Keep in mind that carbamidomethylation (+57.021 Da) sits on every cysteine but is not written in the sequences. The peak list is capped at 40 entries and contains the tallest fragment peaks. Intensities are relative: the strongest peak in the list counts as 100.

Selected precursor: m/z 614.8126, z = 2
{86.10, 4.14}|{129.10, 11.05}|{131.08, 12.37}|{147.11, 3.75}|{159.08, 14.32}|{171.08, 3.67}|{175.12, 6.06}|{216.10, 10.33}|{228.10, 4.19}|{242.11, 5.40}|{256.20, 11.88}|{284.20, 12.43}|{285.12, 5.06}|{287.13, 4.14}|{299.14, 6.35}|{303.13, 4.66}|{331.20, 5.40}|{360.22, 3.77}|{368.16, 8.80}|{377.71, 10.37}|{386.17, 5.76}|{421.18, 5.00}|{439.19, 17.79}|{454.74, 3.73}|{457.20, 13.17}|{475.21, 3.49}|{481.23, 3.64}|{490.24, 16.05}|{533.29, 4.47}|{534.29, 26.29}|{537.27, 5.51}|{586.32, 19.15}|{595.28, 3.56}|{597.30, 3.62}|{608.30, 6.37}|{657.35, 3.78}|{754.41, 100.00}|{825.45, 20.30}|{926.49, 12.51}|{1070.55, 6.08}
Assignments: 129.10 [y(1)-H2O] | 131.08 [a(2)] | 147.11 [y(1)] | 159.08 [b(2)] | 216.10 [b(3)] | 285.12 [b(4)-H2O] | 303.13 [b(4)] | 360.22 [y(4)] | 377.71 [y(8)++] | 386.17 [b(5)-H2O] | 454.74 [y(10)-H2O++] | 457.20 [b(6)-H2O] | 475.21 [b(6)] | 537.27 [int(PAPEAA)] | 586.32 [y(6)] | 657.35 [y(7)] | 754.41 [y(8)] | 825.45 [y(9)] | 926.49 [y(10)] | 1070.55 [y(12)]
Rank 1: SAGSTAPAPEAAAK
Assignment confidence: 99%
Other contenders: n/a
PTMs: none | Mass error: +0.9 ppm | Share of listed intensity explained: 63% | Measured neutral mass: 1227.611 Da

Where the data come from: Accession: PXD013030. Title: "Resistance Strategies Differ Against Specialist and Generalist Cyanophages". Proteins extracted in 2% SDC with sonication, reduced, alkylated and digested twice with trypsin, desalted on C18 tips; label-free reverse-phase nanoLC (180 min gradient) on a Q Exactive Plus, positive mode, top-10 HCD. Recorded for this sample: organism: Synechococcus; treatment: cyanophage infection. The proteins underwent trypsin digestion. The fragments were produced by HCD.